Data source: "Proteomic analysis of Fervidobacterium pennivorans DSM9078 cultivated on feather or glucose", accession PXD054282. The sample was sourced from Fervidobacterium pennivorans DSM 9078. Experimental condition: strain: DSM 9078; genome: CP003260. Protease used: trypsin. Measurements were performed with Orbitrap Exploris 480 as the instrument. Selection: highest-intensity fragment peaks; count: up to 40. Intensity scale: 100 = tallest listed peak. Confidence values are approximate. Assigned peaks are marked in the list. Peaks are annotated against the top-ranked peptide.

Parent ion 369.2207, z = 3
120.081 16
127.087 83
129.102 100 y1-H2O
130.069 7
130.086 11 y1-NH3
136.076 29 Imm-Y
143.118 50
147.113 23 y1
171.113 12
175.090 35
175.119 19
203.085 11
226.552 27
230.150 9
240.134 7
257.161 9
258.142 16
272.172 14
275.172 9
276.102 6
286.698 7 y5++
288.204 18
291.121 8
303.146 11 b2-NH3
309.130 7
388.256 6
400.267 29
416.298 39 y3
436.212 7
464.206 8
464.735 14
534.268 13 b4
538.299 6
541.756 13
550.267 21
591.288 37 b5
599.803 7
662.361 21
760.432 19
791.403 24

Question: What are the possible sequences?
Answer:
1. YRVDGVLRK: near certain, 99%

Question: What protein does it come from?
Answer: Type II secretory pathway, ATPase PulE/Tfp pilus assembly pathway, ATPase PilB (Ferpe_0377, H9UAH4), residues 207 to 215.